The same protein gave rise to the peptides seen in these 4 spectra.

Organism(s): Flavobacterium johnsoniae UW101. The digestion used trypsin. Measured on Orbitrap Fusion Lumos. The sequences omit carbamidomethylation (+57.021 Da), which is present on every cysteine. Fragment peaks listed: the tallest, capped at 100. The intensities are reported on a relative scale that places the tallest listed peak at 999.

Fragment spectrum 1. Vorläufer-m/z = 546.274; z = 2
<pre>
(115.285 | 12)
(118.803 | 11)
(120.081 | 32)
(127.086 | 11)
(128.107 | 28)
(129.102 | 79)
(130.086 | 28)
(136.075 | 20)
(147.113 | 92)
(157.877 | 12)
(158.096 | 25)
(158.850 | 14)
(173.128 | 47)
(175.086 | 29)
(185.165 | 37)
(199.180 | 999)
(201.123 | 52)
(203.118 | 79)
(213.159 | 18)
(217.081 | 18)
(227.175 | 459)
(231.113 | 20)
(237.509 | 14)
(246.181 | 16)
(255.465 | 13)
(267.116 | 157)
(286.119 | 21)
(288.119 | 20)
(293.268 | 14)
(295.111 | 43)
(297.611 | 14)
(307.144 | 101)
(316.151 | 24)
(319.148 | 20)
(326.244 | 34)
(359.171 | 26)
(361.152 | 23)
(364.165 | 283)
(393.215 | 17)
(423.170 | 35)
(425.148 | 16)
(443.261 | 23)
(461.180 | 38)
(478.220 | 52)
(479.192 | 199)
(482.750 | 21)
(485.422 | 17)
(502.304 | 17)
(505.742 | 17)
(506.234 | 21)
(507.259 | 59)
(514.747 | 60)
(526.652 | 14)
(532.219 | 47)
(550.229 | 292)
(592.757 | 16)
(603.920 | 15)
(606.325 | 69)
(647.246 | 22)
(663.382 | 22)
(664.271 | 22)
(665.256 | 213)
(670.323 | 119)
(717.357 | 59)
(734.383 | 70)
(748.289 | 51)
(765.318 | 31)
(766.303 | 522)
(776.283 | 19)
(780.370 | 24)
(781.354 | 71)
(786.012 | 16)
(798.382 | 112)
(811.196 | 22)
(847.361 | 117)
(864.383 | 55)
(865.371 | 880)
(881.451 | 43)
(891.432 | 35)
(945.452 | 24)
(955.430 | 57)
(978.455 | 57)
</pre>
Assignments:
y1-H2O 129.10
y1-NH3 130.09
y1 147.11
int(VT-CO) 173.13
int(IV-CO) 185.17
a2 199.18
int(VT) 201.12
int(IV) 213.16
int(TD) 217.08
b2 227.18
int(TDA) 288.12
y2 307.14
int(VTD) 316.15
b3 326.24
y3 364.17
y4-H2O 461.18
y4 479.19
y5 550.23
y6-H2O 647.25
y6 665.26
y7-H2O 748.29
y7 766.30
y8-H2O 847.36
y8 865.37
y9 978.46
Peptide call: LIVTDAN(+0.98)GCK
Conf.: 99%

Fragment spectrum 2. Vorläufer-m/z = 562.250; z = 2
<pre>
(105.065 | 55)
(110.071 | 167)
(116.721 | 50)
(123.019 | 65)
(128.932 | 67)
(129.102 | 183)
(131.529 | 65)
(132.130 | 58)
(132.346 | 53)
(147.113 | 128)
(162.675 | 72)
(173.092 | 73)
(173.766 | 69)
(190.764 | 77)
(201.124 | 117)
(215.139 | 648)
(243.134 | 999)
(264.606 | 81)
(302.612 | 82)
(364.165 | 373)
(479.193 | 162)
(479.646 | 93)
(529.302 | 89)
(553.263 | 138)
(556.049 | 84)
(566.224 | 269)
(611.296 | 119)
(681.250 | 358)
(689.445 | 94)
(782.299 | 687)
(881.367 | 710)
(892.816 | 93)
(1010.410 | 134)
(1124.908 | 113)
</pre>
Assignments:
y1-H2O 129.10
y1 147.11
int(VT) 201.12
a2 215.14
b2 243.13
y3 364.17
y4 479.19
y5 566.22
y6 681.25
y7 782.30
y8 881.37
y9 1010.41
Peptide call: LEVTDSN(+0.98)GCK
Conf.: 99%

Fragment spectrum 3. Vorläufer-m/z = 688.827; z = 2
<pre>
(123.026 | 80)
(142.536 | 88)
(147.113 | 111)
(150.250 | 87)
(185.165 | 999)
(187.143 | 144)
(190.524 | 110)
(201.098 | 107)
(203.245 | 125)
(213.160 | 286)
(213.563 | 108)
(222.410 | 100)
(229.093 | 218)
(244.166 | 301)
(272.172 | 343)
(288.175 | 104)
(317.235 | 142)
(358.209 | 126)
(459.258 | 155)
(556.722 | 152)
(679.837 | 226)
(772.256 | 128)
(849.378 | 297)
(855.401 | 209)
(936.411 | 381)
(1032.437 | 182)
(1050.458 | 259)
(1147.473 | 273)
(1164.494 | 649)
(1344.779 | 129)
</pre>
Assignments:
y1 147.11
a2 185.17
int(NN-CO) 201.10
b2 213.16
int(NN) 229.09
y2 244.17
y3 358.21
y4 459.26
y7 849.38
y8 936.41
y9-H2O 1032.44
y9 1050.46
y10-NH3 1147.47
y10 1164.49
Peptide call: VINNSCTETNPK
Conf.: 99%

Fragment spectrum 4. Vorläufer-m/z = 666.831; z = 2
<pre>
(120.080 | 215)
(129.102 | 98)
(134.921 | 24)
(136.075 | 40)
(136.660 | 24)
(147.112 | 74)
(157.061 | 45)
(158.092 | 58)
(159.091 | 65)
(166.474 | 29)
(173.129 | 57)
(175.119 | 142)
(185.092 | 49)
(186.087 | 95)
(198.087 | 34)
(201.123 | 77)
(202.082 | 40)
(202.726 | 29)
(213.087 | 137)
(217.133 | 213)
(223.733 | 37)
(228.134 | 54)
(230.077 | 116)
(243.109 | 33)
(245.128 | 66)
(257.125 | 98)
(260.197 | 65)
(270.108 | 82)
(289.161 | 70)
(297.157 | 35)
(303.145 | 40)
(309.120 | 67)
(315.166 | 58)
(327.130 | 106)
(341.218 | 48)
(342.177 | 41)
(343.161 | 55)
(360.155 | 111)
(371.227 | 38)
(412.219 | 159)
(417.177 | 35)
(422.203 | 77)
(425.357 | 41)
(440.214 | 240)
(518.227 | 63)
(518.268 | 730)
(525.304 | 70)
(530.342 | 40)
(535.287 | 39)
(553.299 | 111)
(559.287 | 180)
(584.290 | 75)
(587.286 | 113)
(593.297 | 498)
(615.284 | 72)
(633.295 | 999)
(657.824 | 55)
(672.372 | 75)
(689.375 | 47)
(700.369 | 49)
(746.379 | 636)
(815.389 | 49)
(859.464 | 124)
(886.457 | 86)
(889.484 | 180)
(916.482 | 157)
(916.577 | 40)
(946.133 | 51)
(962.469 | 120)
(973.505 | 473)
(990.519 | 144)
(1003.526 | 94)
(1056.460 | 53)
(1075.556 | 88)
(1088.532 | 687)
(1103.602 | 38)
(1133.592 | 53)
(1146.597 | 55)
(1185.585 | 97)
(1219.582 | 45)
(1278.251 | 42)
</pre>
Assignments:
imm F 120.08
y1-NH3 158.09
y1 175.12
int(PD-CO) 185.09
int(PD) 213.09
a2 217.13
int(GGL) 228.13
int(DGG) 230.08
b2 245.13
int(PDG) 270.11
y2 289.16
int(PDGG) 327.13
int(GGLI) 341.22
int(DGGL) 343.16
b3 360.16
b4 417.18
int(PDGGL) 440.21
y5 518.27
int(PDGGLI) 553.30
a6 559.29
y12-H2O^2 584.29
b6 587.29
y12^2 593.30
y6-H2O 615.28
y6 633.30
prec-H2O^2 657.82
a7 672.37
b7 700.37
y7 746.38
b8 815.39
y8 859.46
y9 916.48
y10 973.51
y11 1088.53
y12 1185.59
Peptide call: FPDGGLIN(+0.98)GATNR
Conf.: 99%

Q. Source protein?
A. Two component regulator three Y domain protein (Fjoh_0602, A5FMD2).